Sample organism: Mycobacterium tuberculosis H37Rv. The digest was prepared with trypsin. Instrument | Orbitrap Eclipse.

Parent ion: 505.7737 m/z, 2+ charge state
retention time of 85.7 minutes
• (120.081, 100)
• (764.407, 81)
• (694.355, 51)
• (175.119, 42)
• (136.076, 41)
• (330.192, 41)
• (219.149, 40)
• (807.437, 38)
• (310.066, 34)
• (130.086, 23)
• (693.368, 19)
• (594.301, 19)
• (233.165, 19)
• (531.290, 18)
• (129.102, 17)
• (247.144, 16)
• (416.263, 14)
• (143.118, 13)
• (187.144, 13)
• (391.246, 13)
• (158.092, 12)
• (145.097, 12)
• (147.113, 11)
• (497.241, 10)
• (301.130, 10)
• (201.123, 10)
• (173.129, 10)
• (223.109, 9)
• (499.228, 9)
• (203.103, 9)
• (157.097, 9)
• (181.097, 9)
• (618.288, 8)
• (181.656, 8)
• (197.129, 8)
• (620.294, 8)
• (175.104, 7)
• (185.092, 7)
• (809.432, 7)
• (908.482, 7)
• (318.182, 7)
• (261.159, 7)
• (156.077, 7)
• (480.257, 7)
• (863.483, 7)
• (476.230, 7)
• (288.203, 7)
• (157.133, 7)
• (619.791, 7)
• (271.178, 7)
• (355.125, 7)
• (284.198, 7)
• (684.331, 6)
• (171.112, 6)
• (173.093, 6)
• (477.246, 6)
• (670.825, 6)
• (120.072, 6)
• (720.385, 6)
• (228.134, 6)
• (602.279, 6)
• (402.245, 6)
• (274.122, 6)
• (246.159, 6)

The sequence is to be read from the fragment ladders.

Precursor: m/z 505.7737; charge: 2+; neutral mass: 1009.533 Da.

y ions: C-terminus first, starting mass water plus a proton (19.018):
y1 175.119: +156.101 = R
y? 480.257: +305.138 = unidentified residues
y? 594.301: +114.044 = N
y? 693.368: +99.067 = V
y? 764.407: +71.039 = A
y? 863.483: +99.076 = V
Step from the final y ion to the whole peptide (MH+): 147.06 = F

The b ladder begins at 1.007 (a proton) and is read from the N-terminus:
b2 247.144: +246.137 = possibly F + V
b3 318.182: +71.038 = A
b5 531.290: +213.108 = possibly G + R, or N + V

From these steps alone: FVAVN[gap 305.138]R.

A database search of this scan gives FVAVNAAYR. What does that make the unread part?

The gap of 305.138 is AAY, calculated 305.138.
The whole peptide comes to 1009.535 Da, against 1009.533 measured.

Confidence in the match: 99%
Fragment matches: 120.081 = imm(F) | 136.076 = imm(Y) | 143.118 = internal VA-CO | 158.092 = y1-NH3 | 171.112 = internal VA | 175.119 = y1 | 219.149 = a2 | 247.144 = b2 | 318.182 = b3 | 480.257 = y4 | 531.290 = b5 | 594.301 = y5 | 693.368 = y6 | 764.407 = y7 | 863.483 = y8
Looks chimeric with: TTIYDQLR/2 at m/z 505.27, with 203.103 = b2 | 288.203 = y2 | 416.263 = y3 | 694.355 = y5 | 807.437 = y6 | 908.482 = y7